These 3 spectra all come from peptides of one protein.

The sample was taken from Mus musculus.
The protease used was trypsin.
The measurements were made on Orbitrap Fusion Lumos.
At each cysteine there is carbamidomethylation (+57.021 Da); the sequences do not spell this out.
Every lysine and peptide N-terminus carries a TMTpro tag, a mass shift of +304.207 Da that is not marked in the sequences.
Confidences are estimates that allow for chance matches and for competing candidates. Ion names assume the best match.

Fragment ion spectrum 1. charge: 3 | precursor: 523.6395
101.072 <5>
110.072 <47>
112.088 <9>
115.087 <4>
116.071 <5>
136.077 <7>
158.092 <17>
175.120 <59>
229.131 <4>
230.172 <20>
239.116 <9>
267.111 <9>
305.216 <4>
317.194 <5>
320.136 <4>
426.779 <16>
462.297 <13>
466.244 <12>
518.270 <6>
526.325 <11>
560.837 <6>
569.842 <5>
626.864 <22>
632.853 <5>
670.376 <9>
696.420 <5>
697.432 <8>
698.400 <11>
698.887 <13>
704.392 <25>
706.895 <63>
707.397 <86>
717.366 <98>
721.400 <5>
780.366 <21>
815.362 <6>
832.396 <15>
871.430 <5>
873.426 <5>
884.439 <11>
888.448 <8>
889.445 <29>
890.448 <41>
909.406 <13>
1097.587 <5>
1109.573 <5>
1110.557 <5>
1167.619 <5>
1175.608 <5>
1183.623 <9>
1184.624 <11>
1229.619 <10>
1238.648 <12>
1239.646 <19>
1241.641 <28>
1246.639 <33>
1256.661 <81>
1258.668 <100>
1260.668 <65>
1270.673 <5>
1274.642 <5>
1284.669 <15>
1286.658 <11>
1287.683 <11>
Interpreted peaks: 175.120 is y1 +R, 317.194 is y3 +AA, 518.270 is y5 +SN, 717.366 is y7 +AQ, 832.396 is y8 +D, 426.779 is b2²⁺ +KD, 462.297 is b3²⁺ +A, 526.325 is b4²⁺ +Q, 569.842 is b5²⁺ +S, 626.864 is b6²⁺ +N, 158.092 is y1-NH3, 229.131 is y2-NH3, 815.362 is y8-NH3, 560.837 is b5-H2O²⁺, 101.072 is Imm-Q, 112.088 is Imm-R-NH3, 305.216 is whole tag
Likeliest peptide: KDAQSNAAR
Assignment confidence: near certain, 99%

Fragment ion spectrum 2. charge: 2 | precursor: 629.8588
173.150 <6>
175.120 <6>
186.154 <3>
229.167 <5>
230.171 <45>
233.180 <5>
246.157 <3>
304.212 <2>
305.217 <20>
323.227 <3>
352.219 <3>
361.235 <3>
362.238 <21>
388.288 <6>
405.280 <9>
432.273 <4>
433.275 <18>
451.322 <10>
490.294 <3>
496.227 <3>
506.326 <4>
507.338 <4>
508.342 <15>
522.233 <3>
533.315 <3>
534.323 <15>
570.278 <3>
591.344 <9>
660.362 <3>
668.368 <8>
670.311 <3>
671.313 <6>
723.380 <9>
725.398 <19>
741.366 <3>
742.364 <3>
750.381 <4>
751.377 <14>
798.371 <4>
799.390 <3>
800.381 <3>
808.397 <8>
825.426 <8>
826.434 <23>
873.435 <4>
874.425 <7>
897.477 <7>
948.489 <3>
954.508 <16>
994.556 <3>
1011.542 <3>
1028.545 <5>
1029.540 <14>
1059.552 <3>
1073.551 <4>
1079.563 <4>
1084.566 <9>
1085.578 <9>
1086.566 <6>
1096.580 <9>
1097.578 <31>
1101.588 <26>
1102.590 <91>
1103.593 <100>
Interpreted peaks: 451.322 is y1 +K, 508.342 is y2 +G, 668.368 is y3 +C, 725.398 is y4 +G, 897.477 is y6 +AT, 362.238 is b1 +G, 433.275 is b2 +A, 534.323 is b3 +T, 591.344 is b4 +G, 751.377 is b5 +C, 808.397 is b6 +G, 405.280 is a2, 506.326 is a3, 723.380 is a5, 305.217 is whole tag
Likeliest peptide: GATGCGK
Assignment confidence: near certain, 99%

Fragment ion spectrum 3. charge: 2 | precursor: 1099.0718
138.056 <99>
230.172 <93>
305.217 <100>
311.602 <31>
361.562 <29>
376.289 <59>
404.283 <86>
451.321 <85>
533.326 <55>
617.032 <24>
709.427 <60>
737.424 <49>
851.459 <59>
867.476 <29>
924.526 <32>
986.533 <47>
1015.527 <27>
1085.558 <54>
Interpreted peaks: 451.321 is y1 +K, 404.283 is b1 +V, 533.326 is b2 +E, 851.459 is b5 +GFN, 1085.558 is b7 +YA, 376.289 is a1, 305.217 is whole tag
Likeliest peptide: VEGFNYAGMGNSTNK
Assignment confidence: near certain, 99%

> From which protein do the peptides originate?
ATP-dependent RNA helicase A (Dhx9, O70133).

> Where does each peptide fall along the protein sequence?
VEGFNYAGMGNSTNK (40-54), KDAQSNAAR (55-63), GATGCGK (413-419).

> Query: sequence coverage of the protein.
31 of 1380 amino acid residues (2%).